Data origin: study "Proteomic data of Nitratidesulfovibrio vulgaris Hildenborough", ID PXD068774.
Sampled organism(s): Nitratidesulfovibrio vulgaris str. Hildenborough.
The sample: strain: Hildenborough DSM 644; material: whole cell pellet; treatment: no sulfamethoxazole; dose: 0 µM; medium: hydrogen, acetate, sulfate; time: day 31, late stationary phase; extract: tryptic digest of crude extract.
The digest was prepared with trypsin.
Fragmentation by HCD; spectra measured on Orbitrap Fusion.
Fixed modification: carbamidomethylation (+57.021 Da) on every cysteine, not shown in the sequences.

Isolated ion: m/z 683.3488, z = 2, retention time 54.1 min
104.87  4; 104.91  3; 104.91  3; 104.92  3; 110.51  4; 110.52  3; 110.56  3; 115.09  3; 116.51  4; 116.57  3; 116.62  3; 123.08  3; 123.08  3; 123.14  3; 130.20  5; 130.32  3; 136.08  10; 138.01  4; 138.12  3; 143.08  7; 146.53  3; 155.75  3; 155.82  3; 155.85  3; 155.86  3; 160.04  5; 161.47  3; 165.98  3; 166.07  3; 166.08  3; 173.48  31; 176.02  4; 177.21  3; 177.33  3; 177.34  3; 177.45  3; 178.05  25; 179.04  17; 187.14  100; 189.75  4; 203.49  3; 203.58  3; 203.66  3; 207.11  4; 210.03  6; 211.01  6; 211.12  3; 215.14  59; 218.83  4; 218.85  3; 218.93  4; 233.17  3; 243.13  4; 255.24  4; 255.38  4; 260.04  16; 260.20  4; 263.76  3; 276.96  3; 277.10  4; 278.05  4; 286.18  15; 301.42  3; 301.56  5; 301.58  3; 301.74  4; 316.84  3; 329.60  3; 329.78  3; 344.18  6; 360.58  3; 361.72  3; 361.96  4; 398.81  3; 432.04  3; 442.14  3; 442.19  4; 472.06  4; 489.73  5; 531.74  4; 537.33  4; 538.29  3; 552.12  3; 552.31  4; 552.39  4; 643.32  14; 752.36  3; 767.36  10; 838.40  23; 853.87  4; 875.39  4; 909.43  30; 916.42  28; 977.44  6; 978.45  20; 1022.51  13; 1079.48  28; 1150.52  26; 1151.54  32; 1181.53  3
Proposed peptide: TLELAANDYDLK - very high, 99%
Formula: C60H96N14O22 | Calculated monoisotopic mass: 1364.6824 Da | Bond coverage: 7 of 11 | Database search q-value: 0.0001 | Species: Nitratidesulfovibrio vulgaris | Residues whose order the peaks leave open: T1-L2, N7-D8, Y9-D10, L11-K12
Peak labels: 136.08 (immonium Y); 187.14 (a2); 215.14 (b2); 260.20 (y2); 344.18 (b3); 538.29 (y4); 767.36 (y6); 838.40 (y7); 909.43 (y8); 1022.51 (y9)